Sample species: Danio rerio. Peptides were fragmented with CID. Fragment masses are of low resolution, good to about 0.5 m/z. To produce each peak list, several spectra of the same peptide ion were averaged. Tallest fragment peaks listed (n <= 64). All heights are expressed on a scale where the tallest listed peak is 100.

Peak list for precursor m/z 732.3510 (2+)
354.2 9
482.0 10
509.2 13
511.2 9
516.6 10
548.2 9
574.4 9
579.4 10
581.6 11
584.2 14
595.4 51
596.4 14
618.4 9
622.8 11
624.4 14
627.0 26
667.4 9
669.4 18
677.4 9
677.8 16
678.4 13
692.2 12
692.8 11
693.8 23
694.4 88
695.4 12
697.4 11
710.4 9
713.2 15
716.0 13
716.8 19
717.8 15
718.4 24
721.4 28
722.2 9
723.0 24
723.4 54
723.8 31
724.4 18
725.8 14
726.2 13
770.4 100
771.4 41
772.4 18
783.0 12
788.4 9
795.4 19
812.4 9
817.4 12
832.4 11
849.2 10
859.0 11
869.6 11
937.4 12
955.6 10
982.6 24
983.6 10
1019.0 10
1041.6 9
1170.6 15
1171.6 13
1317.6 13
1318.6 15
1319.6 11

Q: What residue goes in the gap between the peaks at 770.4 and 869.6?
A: The gap comes to 99.2. The residue that fits is valine (V), residue mass 99.1.

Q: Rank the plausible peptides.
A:
#1 Q(pyro)GQGQLVTC(cam)SGAFK [0.99]

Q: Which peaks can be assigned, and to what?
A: y7 (770.4); b7 (694.4); precursor-H2O^2+ (723.4); b6 (595.4); y7 iso1 (771.4); y9 (982.6); b8 (795.4); y6 (669.4); b12 (1170.6); b6 iso1 (596.4); b12 iso1 (1171.6); b13 (1317.6); y5 (509.2); b7 iso1 (695.4); b9-H2O (937.4); y8 (869.6); y9 iso1 (983.6); b9 (955.6); b4 (354.2); b7-NH3 (677.4)

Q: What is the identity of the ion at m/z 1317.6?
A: m/z 1317.6 is identified as b13, representing the first 13 residues (QGQGQLVTCSGAF), charge 1+.

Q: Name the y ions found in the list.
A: y5, y6, y7, y8 and y9.

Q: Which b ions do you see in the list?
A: b4, b6, b7, b8, b9, b12 and b13.

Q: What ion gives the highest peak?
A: The ion y7 accounts for m/z 770.4: the last 7 residues (TCSGAFK), charge 1+.